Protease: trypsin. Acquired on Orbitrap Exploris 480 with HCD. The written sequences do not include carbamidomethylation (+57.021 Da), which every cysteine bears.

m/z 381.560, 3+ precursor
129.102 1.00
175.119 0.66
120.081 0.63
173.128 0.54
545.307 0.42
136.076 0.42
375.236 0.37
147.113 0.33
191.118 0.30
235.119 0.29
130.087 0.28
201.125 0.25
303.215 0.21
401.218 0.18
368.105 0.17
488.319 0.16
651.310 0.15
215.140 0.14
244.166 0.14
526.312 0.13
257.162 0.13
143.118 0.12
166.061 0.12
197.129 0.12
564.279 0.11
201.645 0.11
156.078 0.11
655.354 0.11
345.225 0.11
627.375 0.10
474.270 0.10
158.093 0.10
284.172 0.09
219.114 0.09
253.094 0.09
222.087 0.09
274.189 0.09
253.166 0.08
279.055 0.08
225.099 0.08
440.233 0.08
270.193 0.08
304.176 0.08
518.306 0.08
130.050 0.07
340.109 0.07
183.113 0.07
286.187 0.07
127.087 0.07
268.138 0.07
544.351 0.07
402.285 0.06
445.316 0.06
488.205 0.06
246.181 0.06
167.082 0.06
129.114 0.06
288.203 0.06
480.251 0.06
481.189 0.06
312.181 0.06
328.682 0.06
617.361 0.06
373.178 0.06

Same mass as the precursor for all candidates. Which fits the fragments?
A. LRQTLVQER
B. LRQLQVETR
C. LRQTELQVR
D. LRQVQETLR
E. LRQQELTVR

E
Matched ions (b and y): 2 for A, 2 for B, 3 for C, 3 for D and 8 for E.

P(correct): 0.99
Fragment annotation: 175.119 (y1), 375.236 (y3), 191.118 (b3-NH3(2+)), 488.319 (y4), 526.312 (b4), 257.162 (y2-NH3), 655.354 (b5), 158.093 (y1-NH3), 274.189 (y2), 253.166 (b2-NH3), 270.193 (b2), 127.087 (b2-NH3(2+)), 129.114 (immonium R), 617.361 (y5)